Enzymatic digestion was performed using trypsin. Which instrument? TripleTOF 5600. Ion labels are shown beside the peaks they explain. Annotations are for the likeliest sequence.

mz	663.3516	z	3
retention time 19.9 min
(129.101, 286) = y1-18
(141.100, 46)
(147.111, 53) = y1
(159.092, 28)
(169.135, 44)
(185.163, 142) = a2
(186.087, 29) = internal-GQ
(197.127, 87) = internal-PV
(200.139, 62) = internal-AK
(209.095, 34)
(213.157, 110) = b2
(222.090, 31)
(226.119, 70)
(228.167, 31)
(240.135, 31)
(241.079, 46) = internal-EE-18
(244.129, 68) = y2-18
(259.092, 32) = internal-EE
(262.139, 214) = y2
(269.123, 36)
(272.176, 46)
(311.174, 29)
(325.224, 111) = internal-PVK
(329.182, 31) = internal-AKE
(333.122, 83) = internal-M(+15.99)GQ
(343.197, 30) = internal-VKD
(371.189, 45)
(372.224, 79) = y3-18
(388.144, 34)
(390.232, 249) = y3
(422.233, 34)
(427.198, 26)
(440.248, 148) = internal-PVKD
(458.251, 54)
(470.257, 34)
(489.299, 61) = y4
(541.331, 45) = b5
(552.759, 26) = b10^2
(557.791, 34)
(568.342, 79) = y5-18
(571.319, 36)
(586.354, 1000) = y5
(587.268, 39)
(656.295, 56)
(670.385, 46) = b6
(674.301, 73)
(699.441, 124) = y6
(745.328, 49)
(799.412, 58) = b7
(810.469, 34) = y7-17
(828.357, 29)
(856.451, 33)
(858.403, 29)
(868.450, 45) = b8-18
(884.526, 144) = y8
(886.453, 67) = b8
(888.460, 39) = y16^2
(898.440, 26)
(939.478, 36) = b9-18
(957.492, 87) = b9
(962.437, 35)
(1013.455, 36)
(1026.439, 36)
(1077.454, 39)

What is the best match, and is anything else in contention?
VLAKEEESAM(+15.99)GQIPVKDK
Assignment confidence: high
Could also be: none